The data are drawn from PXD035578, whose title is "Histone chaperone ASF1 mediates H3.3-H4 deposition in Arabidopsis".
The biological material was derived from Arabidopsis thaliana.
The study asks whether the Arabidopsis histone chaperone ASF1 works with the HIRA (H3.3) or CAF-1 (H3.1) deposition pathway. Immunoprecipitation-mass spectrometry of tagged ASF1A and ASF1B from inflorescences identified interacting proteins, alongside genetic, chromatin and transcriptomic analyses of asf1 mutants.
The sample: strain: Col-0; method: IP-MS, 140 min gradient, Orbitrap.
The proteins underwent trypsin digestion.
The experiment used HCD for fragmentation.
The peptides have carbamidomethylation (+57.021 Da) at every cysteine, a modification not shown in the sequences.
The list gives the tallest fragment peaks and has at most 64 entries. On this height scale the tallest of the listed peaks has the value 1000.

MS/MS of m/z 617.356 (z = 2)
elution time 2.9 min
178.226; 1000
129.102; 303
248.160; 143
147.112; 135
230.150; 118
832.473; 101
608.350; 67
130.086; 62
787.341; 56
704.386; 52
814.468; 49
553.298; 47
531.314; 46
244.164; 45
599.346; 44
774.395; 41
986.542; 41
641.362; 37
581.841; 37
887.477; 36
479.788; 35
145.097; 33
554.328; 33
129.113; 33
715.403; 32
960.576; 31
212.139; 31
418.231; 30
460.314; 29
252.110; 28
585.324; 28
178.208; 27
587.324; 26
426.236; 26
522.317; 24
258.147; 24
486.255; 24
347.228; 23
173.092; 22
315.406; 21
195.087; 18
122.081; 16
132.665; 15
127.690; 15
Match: ATTKKEDIVTK 99%
Modified residues: none; Molecular formula: C53H96N14O19; Calculated mass: 1232.6976 Da; Explained intensity: 47%; Measured neutral mass: 1232.697 Da; Order taken from the database: E6-D7
Assignments:
m/z 129.102: y1-H2O
m/z 248.160: y2
m/z 147.112: y1
m/z 230.150: y2-H2O
m/z 832.473: y7
m/z 608.350: precursor-H2O^2
m/z 130.086: y1-NH3
m/z 704.386: y6
m/z 814.468: y7-H2O
m/z 531.314: y9^2
m/z 774.395: b7
m/z 986.542: b9
m/z 641.362: b6-H2O
m/z 581.841: y10^2
m/z 887.477: b8
m/z 145.097: a2
m/z 960.576: y8
m/z 460.314: y4
m/z 522.317: y9-H2O^2
m/z 486.255: internal KEDI
m/z 347.228: y3
m/z 173.092: b2